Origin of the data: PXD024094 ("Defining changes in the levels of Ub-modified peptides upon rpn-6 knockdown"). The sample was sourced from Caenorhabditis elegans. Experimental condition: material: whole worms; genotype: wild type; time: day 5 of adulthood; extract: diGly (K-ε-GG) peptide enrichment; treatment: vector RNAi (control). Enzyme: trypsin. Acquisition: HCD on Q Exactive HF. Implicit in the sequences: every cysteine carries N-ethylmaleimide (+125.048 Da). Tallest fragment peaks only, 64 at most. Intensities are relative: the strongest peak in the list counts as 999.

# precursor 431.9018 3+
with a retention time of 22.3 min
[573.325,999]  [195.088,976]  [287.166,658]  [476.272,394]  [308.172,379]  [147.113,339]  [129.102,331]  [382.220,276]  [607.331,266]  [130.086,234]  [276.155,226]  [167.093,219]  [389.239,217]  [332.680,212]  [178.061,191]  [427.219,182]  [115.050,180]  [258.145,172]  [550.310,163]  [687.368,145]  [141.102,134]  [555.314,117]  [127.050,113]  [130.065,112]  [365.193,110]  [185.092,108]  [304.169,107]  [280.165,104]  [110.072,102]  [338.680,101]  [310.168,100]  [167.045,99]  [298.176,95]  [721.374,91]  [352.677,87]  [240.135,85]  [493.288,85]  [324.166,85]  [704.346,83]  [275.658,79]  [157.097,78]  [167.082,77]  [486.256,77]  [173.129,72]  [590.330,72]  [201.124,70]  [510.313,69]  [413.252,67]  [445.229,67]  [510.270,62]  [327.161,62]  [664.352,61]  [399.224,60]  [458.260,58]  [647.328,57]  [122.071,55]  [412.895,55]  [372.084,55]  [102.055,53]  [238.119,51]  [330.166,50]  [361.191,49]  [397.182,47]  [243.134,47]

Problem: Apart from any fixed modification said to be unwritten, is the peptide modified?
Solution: Yes: a diglycine remnant of ubiquitin on K5.

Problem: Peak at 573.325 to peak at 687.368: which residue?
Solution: With a residue mass of 114.043, asparagine (N) matches the gap of 114.043.

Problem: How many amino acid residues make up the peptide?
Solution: 11 residues.

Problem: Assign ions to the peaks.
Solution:
m/z 147.113: y1 +K
m/z 276.155: y2 +E
m/z 389.239: y3 +L
m/z 476.272: y4 +S
m/z 573.325: y5 +P
m/z 287.166: y5^2
m/z 687.368: y6 +N
m/z 550.310: y9^2 +LGK[+114.0429]
m/z 412.895: y10^3 +H
m/z 195.088: b2 +GH
m/z 308.172: b3 +L
m/z 365.193: b4 +G
m/z 607.331: b5 +K[+114.0429]
m/z 304.169: b5^2
m/z 721.374: b6 +N
m/z 361.191: b6^2
m/z 129.102: y1-18
m/z 130.086: y1-17
m/z 258.145: y2-18
m/z 458.260: y4-18
m/z 555.314: y5-18
m/z 704.346: b6-17
m/z 352.677: b6-17^2
m/z 167.093: a2
m/z 157.097: internal-PS-28
m/z 167.082: internal-PS-18
m/z 173.129: internal-SL-28
m/z 185.092: internal-PS
m/z 201.124: internal-SL
m/z 243.134: internal-LE
m/z 280.165: internal-PSL-18
m/z 298.176: internal-PSL
m/z 330.166: internal-SLE
m/z 413.252: internal-LGK[+114.0429]
m/z 427.219: internal-PSLE
m/z 102.055: E immonium
m/z 110.072: H immonium

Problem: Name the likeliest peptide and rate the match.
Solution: GHLGK[+114.0429]NPSLEK
Match probability: 0.99